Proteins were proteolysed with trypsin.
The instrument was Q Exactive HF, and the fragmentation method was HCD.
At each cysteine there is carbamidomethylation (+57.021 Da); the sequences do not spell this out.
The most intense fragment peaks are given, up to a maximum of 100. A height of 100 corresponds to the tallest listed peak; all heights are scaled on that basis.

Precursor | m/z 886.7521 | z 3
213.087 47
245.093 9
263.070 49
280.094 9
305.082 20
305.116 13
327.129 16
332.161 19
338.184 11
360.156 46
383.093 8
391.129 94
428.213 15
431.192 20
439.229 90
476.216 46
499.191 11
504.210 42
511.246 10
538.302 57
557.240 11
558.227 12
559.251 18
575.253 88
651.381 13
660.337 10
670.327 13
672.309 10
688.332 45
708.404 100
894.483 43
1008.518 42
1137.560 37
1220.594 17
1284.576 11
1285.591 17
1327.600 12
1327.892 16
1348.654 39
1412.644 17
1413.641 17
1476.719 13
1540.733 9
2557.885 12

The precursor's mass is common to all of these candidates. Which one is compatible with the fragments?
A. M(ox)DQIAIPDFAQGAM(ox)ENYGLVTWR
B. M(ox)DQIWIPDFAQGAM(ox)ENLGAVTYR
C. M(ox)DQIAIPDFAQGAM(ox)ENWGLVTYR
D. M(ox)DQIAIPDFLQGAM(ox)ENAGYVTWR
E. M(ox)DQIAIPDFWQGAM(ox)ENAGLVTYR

Choice C (M(ox)DQIAIPDFAQGAM(ox)ENWGLVTYR). Matched b and y ions stand at 10 for A, 6 for B, 15 for C, 5 for D and 10 for E.

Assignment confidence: 99%
Assigned peaks:
213.087	int(PD)
263.070	b2
327.129	b3-CH4SO
338.184	y2
360.156	int(PDF)
391.129	b3
428.213	int(DQIA)
431.192	int(PDFA)
439.229	y3
476.216	a4
504.210	b4
538.302	y4
557.240	b5-H2O
558.227	b5-NH3
559.251	int(PDFAQ)
575.253	b5
651.381	y5
660.337	a6
670.327	b6-H2O
688.332	b6
708.404	y6
894.483	y7
1008.518	y8
1137.560	y9
1285.591	b12-H2O
1412.644	y12
1413.641	y12 isotope
1476.719	y13-CH4SO
1540.733	y13